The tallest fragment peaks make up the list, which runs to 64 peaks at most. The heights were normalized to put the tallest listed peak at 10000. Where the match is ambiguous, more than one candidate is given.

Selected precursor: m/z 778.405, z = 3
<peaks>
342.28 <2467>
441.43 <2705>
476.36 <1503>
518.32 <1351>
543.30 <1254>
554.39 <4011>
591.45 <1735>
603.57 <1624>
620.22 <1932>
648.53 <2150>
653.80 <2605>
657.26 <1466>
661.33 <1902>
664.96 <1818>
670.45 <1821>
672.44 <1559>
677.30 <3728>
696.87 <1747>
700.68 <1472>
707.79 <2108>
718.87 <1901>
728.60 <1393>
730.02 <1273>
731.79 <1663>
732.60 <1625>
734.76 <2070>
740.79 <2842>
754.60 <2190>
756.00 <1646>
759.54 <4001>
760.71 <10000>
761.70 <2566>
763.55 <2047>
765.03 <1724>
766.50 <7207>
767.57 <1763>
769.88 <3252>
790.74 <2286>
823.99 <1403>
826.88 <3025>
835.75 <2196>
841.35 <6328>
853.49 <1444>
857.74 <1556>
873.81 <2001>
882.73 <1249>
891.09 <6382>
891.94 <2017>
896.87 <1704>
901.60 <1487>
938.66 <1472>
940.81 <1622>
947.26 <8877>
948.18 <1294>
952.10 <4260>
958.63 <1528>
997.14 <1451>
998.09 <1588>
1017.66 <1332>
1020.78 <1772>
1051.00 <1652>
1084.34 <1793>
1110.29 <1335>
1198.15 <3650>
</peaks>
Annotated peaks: 591.45 [y10^2+], 620.22 [y11^2+], 648.53 [y12^2+], 677.30 [y13^2+], 790.74 [y15^2+], 841.35 [y16^2+], 947.26 [y18^2+], 342.28 [b3], 441.43 [b4], 554.39 [b5], 754.60 [b7], 853.49 [b8], 718.87 [b14^2+], 826.88 [b16^2+], 1020.78 [b10-H2O]
Suggested sequence: (ac)-ADIVLVTVQGGGHFNTGM(ox)LFAK
Reliability: 0.99
Mods: acetylation on the N-terminus and oxidation on M18; Chemical formula: C105H165N27O31S; Monoisotopic mass: 2332.1886 Da; Bonds covered: 12 of 21; Neutral mass: 2332.193 Da

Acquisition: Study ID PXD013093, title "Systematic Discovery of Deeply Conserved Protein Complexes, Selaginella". Sample species: Selaginella moellendorffii. Sample details: run type: fraction series; material: green tissue; extract: native protein extract, size exclusion chromatography; fraction: SEC fraction 03. Protein cleavage by trypsin. Instrument | Orbitrap Fusion Lumos. Fragment m/z values are accurate only to about 0.5.